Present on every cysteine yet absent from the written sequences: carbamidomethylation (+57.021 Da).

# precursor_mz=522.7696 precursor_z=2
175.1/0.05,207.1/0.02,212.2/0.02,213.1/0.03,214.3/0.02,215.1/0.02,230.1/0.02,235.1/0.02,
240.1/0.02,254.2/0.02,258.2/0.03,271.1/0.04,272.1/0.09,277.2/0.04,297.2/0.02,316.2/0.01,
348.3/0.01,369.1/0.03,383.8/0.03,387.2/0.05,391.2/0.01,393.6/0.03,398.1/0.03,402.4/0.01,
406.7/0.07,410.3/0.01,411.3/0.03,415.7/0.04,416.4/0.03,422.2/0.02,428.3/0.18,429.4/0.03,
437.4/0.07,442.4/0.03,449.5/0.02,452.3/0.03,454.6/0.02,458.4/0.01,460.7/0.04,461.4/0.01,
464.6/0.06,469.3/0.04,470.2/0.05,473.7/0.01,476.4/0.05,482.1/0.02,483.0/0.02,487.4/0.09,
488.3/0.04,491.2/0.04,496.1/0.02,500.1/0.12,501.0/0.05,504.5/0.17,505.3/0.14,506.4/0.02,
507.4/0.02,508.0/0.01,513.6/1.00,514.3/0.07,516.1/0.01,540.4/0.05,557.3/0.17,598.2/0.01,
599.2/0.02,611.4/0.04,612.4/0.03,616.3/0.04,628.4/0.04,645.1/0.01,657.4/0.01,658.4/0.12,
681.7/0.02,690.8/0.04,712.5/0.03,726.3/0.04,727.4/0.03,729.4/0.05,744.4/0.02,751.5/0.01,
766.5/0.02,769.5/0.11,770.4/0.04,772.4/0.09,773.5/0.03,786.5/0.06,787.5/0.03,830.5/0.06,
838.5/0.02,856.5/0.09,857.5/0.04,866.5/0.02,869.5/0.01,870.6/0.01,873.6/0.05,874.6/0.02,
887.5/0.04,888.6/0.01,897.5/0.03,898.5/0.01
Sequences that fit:
  VDTATPANQK (very high)
Molecular formula: C43H73N13O17
Monoisotopic mass: 1043.5247 Da
Error: -0.1 ppm
Share of listed intensity explained: 32%
Bonds covered: 4 of 9
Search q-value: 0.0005
Protein: Flagellin (hag, P02968)
Observed mass: 1043.525 Da
Order not fixed by the main ion series: V1-D2, P6-K10
Annotation: 557.3 = y5 | 658.4 = y6 | 729.4 = y7 | 830.5 = y8 | 215.1 = b2 | 387.2 = b4 | 258.2 = y2-NH3 | 369.1 = b4-H2O | 470.2 = b5-H2O | 513.6 = precursor-H2O++

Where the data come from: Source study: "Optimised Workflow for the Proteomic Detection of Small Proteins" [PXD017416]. Sample: Bacillus subtilis subsp. subtilis str. 168. Sample details: strain: 168 trp+; material: cells; extract: trypsin digest; method: LTQ Orbitrap Elite, CID. Digest: trypsin. Fragmentation by CID. MS2 resolution: low (0.5 m/z tolerance).